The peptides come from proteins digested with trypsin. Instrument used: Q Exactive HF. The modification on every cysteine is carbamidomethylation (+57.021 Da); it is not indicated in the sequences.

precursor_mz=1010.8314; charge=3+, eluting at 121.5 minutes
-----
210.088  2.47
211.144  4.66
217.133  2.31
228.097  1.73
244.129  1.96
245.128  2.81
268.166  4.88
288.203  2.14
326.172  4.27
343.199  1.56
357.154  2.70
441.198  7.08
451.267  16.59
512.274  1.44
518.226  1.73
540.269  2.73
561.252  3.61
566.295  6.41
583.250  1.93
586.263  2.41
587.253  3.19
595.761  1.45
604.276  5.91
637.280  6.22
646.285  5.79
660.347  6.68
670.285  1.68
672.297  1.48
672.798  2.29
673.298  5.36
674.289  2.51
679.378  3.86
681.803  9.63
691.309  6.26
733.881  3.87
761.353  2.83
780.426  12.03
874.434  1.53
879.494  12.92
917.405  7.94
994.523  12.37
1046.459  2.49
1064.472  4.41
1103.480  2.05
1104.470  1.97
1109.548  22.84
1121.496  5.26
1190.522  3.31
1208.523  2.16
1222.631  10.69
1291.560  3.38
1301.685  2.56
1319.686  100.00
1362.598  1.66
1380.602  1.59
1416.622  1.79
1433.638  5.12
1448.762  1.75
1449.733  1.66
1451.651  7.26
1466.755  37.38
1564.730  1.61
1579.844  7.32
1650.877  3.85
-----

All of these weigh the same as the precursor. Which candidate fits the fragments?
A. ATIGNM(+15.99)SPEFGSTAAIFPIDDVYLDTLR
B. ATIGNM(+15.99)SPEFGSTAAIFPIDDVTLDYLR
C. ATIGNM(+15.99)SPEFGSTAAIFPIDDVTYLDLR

Answer: B
Tally of matched b and y ions: 22 for A, 25 for B and 23 for C.

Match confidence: 0.99
Ion assignments: 288.203 is y2 +LR, 451.267 is y3 +Y, 566.295 is y4 +D, 679.378 is y5 +L, 780.426 is y6 +T, 879.494 is y7 +V, 994.523 is y8 +D, 1109.548 is y9 +D, 1222.631 is y10 +I, 1319.686 is y11 +P, 660.347 is y11++, 1466.755 is y12 +F, 733.881 is y12++, 1579.844 is y13 +I, 1650.877 is y14 +A, 343.199 is b4, 604.276 is b6 +NM(+15.99), 691.309 is b7 +S, 917.405 is b9 +PE, 1064.472 is b10 +F, 1121.496 is b11 +G, 1208.523 is b12 +S, 1380.602 is b14 +TA, 1451.651 is b15 +A, 1564.730 is b16 +I, 1301.685 is y11-H2O, 1449.733 is y12-NH3, 268.166 is b3-H2O, 586.263 is b6-H2O, 587.253 is b6-NH3, 673.298 is b7-H2O, 674.289 is b7-NH3, 1046.459 is b10-H2O, 1103.480 is b11-H2O, 1104.470 is b11-NH3, 1190.522 is b12-H2O, 1291.560 is b13-H2O, 1362.598 is b14-H2O, 1433.638 is b15-H2O, 211.144 is internal PI, 217.133 is internal FP-CO, 244.129 is internal TAA, 245.128 is internal FP, 326.172 is internal PID, 441.198 is internal PIDD, 518.226 is internal PEFGS, 540.269 is internal PIDDV